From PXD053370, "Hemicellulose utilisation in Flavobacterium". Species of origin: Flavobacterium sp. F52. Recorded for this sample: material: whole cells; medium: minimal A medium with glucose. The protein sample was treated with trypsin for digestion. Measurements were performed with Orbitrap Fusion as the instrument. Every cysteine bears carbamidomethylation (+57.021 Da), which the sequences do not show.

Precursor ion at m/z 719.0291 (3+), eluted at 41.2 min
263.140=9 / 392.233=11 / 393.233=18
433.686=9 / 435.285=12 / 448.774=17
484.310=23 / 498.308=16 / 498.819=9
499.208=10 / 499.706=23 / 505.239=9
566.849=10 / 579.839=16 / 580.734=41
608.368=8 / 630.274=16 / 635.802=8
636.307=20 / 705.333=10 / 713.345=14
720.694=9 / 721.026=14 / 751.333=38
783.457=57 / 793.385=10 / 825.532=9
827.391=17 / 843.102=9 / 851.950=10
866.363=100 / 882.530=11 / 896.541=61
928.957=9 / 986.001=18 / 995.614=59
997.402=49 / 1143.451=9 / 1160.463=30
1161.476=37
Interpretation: IKDAIIELVFMDDNNNYK - tentative, 60%; else another sequence or form - tentative, 40%
Neutral mass: 2154.065 Da
Marked peaks:
392.233,b7++
448.774,b8++
498.308,b9++
580.734,y9++
630.274,y10++
713.345,precursor-NH3+++
751.333,y12++
783.457,b7
896.541,b8
995.614,b9
1160.463,y9
1161.476,y9 isotope